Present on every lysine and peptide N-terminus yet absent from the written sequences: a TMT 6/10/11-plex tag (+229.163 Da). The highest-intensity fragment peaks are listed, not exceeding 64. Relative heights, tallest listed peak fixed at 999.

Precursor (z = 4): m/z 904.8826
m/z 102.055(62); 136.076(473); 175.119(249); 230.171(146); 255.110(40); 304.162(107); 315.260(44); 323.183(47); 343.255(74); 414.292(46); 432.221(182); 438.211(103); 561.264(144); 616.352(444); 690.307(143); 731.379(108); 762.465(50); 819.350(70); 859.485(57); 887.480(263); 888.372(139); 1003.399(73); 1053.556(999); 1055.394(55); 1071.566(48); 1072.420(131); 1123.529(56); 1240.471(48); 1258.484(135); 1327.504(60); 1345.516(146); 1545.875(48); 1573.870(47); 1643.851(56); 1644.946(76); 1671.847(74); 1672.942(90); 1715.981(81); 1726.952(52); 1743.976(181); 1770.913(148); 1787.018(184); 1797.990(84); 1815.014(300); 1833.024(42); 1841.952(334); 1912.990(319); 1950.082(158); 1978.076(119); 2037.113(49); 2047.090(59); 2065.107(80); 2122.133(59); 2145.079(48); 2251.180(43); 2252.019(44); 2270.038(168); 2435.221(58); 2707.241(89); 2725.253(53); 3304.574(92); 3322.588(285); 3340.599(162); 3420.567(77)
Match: LASDDRPS[+79.9663]PPRGLVAAYSGES[+79.9663]DS[+79.9663]EEEQER (confidence 0.55); or LASDDRPS[+79.9663]PPRGLVAAYS[+79.9663]GESDS[+79.9663]EEEQER (confidence 0.20)
The doubt is over which residue is modified.
Neutral mass: 3615.501 Da
Explained peaks (first sequence):
mz,ion
102.055,E immonium
136.076,Y immonium
175.119,y1
230.171,whole tag
304.162,y2
315.260,a1
343.255,b1
414.292,b2
432.221,y3
561.264,y4
616.352,b4
690.307,y5
731.379,b5
819.350,y6
859.485,a6
887.480,b6
888.372,y7-98
1003.399,y8-98
1053.556,b8-98
1573.870,b13-98
1643.851,a13
1671.847,b13
1672.942,b14-98
1743.976,b15-98
1770.913,b14
1815.014,b16-98
1841.952,b15
1912.990,b16
1978.076,b17-98
2065.107,b18-98
2122.133,b19-98
2145.079,b18-18
2251.180,b20-98

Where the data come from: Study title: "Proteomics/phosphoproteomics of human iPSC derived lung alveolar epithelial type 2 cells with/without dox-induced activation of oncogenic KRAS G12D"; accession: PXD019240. Sample species: Homo sapiens. Proteolytic enzyme: trypsin. Mass spectrometer: Q Exactive HF-X. The peak lists were processed by MaxQuant, which moves fragments of known charge to their 1+ m/z.